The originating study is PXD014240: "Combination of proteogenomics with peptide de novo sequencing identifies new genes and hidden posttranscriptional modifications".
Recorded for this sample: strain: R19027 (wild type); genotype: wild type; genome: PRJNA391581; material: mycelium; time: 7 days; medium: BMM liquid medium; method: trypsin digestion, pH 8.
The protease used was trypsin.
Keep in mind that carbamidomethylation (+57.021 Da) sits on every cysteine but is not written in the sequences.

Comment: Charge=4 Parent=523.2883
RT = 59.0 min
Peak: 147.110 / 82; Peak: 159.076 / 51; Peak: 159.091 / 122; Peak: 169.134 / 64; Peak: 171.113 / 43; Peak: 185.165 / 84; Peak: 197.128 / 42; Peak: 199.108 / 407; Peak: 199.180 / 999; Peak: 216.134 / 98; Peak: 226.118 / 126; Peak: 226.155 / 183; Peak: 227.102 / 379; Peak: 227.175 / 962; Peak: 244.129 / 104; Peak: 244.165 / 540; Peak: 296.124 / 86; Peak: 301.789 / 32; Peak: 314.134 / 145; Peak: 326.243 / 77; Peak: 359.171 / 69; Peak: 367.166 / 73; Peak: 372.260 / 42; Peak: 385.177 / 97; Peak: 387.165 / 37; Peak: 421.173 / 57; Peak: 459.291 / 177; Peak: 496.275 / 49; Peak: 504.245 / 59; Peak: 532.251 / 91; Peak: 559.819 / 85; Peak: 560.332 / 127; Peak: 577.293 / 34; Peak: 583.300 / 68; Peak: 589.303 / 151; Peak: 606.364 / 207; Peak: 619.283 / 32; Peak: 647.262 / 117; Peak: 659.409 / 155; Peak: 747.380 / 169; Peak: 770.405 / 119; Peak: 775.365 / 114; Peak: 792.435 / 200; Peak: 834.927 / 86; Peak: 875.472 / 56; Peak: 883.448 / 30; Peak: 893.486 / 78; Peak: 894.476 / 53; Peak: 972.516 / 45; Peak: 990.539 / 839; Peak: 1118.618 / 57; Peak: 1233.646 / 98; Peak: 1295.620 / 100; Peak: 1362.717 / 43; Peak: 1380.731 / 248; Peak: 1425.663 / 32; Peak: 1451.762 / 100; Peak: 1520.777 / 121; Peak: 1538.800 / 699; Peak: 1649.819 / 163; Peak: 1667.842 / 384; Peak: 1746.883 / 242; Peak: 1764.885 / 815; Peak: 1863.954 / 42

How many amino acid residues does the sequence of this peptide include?
It has 18 residues.

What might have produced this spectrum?
1. LLVPESAFDKPTWFSKPK: 0.99

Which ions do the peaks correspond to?
internal SA 159.08
imm W 159.09
internal VP-CO 169.13
internal PT-CO 171.11
internal VP 197.13
internal PT 199.11
a2 199.18
internal SK 216.13
y2-H2O 226.16
internal PE 227.10
b2 227.18
internal DK 244.13
y2 244.17
internal PES-H2O 296.12
internal PES 314.13
b3 326.24
y3 372.26
internal SAFD 421.17
y4 459.29
internal PTWF 532.25
y9++ 559.82
y5 606.36
internal PTWFS 619.28
internal PESAFD 647.26
internal PTWFSK 747.38
y6 792.44
y7-H2O 875.47
y7 893.49
y8 990.54
y10 1233.65
y11-H2O 1362.72
y11 1380.73
y12 1451.76
y13-H2O 1520.78
y13 1538.80
y14-H2O 1649.82
y14 1667.84
y15-H2O 1746.88
y15 1764.89
y16 1863.95

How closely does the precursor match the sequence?
Calc. m/z 523.2885, error -0.3 ppm.

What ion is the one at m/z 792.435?
The ion at m/z 792.435 is y6, corresponding to the last 6 residues (WFSKPK), charge 1+.